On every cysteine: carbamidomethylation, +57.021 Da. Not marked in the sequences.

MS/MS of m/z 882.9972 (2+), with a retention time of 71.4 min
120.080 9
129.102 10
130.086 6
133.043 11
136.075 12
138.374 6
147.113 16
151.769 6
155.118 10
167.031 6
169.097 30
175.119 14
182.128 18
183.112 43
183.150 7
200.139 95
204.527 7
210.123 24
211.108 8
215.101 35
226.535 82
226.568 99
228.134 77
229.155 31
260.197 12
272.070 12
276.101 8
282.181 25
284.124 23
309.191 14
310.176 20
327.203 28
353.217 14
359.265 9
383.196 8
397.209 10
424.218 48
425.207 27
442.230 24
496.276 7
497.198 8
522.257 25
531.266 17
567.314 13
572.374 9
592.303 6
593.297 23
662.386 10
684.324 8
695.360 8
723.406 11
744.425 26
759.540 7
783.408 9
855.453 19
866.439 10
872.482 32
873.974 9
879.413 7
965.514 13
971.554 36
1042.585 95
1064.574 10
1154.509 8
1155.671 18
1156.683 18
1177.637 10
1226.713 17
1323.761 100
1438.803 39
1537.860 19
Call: QVVDPAIAVQGDNVVIK [0.99]
Elemental formula: C78H133N21O25; Monoisotopic mass: 1763.9781 Da; Matched intensity: 66%; Cleavages seen: 13 of 16; Source protein: ABC transporter substrate-binding protein (CBS1_09685, A0ABX5QUI4); Organism: Fervidobacterium changbaicum; Measured neutral mass: 1763.980 Da
Identified fragments:
147.113,y(1)
260.197,y(2)
359.265,y(3)
572.374,y(5)
744.425,y(7)
872.482,y(8)
971.554,y(9)
1042.585,y(10)
1155.671,y(11)
1226.713,y(12)
1323.761,y(13)
662.386,y(13)^2
1438.803,y(14)
1537.860,y(15)
228.134,b(2)
327.203,b(3)
442.230,b(4)
723.406,b(7)
129.102,y(1)-18
130.086,y(1)-17
855.453,y(8)-17
210.123,b(2)-18
211.108,b(2)-17
309.191,b(3)-18
310.176,b(3)-17
424.218,b(4)-18
425.207,b(4)-17
522.257,b(5)-17
592.303,b(6)-18
593.297,b(6)-17
200.139,a(2)
169.097,int. PA
215.101,int. VD
282.181,int. PAI
284.124,int. DPA
353.217,int. PAIA
397.209,int. DPAI
1156.683,y(11)+i

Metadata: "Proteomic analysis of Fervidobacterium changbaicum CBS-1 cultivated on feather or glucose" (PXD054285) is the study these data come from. Sample species: Fervidobacterium changbaicum. Sample conditions: strain: CBS-1; genome: CP026721. Protein cleavage by trypsin. What were the spectra measured on? Orbitrap Exploris 480.